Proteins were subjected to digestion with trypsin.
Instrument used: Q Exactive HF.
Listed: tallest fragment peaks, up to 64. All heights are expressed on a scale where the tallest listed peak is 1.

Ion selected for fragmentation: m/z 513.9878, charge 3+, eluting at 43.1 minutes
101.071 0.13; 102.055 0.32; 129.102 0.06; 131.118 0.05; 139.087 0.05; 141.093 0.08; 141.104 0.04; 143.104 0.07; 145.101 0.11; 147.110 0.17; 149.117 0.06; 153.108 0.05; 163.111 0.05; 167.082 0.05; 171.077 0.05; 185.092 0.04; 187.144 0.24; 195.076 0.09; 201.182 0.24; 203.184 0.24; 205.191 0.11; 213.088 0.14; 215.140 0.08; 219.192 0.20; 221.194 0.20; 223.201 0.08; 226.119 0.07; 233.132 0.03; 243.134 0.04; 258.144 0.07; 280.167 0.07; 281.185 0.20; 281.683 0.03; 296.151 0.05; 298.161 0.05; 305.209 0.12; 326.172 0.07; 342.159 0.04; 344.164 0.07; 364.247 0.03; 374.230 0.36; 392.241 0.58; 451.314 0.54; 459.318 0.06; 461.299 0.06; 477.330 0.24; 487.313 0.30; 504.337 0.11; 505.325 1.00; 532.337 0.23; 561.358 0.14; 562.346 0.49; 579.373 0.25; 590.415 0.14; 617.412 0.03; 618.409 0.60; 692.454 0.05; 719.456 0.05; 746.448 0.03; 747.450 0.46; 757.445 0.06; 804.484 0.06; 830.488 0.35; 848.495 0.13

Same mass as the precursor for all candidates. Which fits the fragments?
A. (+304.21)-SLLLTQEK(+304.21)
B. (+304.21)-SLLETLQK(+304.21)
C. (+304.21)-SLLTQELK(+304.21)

B: (+304.21)-SLLETLQK(+304.21).

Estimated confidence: secure, 99%
Ion assignments:
505.325	b2
618.409	b3
392.241	b1
451.314	y1
562.346	y2-NH3
747.450	b4
830.488	b5-H2O
102.055	immonium E
487.313	b2-H2O
579.373	y2
477.330	a2
561.358	y2-H2O
590.415	a3
101.071	immonium Q
848.495	b5
305.209	cleaved tag
692.454	y3
719.456	a4
243.134	internal LE
364.247	a1